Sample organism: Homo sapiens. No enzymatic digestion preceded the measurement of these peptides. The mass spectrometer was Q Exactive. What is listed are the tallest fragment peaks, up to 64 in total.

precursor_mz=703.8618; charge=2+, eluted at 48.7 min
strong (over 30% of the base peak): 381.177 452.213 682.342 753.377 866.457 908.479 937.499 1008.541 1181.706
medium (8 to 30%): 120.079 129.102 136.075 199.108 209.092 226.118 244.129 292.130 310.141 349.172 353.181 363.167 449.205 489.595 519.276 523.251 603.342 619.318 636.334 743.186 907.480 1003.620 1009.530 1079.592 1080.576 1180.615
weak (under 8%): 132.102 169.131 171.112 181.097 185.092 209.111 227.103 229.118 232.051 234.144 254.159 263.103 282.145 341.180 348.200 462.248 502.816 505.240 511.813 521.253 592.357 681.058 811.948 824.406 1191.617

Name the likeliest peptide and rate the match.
{"EPTAAALAYGLDKS": "99%"}

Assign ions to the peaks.
136.08 is imm Y, 171.11 is internal-GL, 199.11 is a2+, 209.09 is b2-H2O+, 227.10 is b2+, 229.12 is internal-LD, 234.14 is y2+, 244.13 is internal-DK, 292.13 is internal-AYG, 310.14 is b3-H2O+, 341.18 is internal-PTAA, 349.17 is y3+, 381.18 is b4-H2O+, 449.21 is internal-YGLD, 452.21 is b5-H2O+, 462.25 is y4+, 519.28 is y5+, 523.25 is b6-H2O+, 636.33 is b7-H2O+, 682.34 is y6+, 753.38 is y7+, 866.46 is y8+, 937.50 is y9+, 1008.54 is y10+, 1079.59 is y11+, 1180.62 is y12+

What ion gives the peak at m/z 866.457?
What appears at m/z 866.457 is y8+, namely the last 8 residues (LAYGLDKS), charge 1+.